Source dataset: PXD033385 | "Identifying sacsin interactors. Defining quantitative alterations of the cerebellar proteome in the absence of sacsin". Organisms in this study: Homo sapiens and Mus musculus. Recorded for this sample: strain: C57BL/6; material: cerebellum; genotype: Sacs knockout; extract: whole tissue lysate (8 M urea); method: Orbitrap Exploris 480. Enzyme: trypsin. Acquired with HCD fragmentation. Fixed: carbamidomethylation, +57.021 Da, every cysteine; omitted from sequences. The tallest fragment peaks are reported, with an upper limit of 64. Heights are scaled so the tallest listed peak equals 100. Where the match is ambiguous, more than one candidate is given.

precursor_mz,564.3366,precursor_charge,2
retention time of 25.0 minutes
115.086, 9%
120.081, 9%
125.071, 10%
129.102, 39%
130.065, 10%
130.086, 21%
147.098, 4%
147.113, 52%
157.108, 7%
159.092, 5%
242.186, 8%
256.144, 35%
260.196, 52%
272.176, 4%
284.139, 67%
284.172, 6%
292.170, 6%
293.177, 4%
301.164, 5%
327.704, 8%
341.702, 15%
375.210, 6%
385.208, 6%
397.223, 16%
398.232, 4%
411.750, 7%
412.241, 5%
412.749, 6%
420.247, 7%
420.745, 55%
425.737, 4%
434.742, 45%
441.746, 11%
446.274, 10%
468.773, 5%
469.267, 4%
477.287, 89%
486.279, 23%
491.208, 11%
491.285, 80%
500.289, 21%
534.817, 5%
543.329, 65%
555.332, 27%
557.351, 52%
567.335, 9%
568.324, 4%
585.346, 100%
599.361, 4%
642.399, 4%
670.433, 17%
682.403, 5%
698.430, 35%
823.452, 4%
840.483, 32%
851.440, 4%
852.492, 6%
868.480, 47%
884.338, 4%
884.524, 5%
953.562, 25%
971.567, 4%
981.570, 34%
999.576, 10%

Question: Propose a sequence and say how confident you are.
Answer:
#1 RGSGKVPWLK - 99%

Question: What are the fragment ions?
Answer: y1-H2O 129.102, y1-NH3 130.086, y1 147.113, imm W 159.092, y2-H2O 242.186, y2 260.196, b3-NH3 284.139, b6-H2O++ 284.172, b6++ 293.177, b3 301.164, b7++ 341.702, internal-PWL 397.223, b8-H2O++ 425.737, b8++ 434.742, y3 446.274, y9-H2O++ 477.287, b5 486.279, b9++ 491.285, y4 543.329, precursor-H2O++ 555.332, a6 557.351, b6-H2O 567.335, b6-NH3 568.324, b6 585.346, y5 642.399, b7 682.403, a8 840.483, b8 868.480, y9-H2O 953.562, y9 971.567, b9 981.570

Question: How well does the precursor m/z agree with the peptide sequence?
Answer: The error is -2.2 ppm, given a calculated m/z of 564.3378.

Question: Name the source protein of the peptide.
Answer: Isoform 3 of Myelin basic protein (MBP, P02686-3, Homo sapiens), residues 55 to 64 (not unique: other genes encoding it, 1).

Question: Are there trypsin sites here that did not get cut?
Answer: Cleavage did not occur after R1 and K5; the total is 2.